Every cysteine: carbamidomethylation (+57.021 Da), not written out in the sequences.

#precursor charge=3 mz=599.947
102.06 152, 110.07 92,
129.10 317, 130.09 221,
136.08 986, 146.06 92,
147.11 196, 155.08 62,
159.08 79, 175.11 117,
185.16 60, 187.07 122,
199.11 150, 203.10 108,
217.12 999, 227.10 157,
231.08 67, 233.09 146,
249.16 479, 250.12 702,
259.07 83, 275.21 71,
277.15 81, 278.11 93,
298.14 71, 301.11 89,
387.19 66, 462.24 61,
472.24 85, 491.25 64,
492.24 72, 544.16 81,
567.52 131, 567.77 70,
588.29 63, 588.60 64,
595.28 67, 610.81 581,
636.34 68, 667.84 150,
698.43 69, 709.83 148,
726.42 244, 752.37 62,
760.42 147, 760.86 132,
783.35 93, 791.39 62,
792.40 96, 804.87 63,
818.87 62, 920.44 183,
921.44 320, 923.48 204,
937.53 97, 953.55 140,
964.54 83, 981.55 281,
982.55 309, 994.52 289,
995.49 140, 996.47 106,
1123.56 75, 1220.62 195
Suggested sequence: NYGENPEAYNEELKK (confidence 0.99)
PTMs: none
Calculated monoisotopic mass: 1796.8217 Da
Protein match: Tyrosine-protein phosphatase non-receptor type 23 (PTPN23, Q9H3S7)
Organism: Homo sapiens
Precursor neutral mass: 1796.819 Da
Residues whose order the peaks leave open: N1-Y2, G3-E4, N10-L13
Ions assigned:
| m/z | ion |
|---|---|
| 136.08 | imm. Y |
| 250.12 | a(2) |
| 610.81 | y(10)^2 |
| 129.10 | y(1)-H2O |
| 994.52 | y(8) |
| 130.09 | y(1)-NH3 |
| 923.48 | y(7) |
| 147.11 | y(1) |
| 1220.62 | y(10) |
| 102.06 | imm. E |
| 667.84 | y(11)^2 |
| 760.42 | y(6) |
| 760.86 | y(13)^2 |
| 278.11 | b(2) |
| 301.11 | internal GEN |
| 1123.56 | y(9) |
| 298.14 | internal PEA |
| 275.21 | y(2) |
| 462.24 | y(7)^2 |

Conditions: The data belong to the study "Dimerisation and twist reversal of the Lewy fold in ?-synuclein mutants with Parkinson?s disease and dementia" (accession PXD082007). The material is from Homo sapiens. The digest was prepared with trypsin. MS2 fragmentation method: HCD.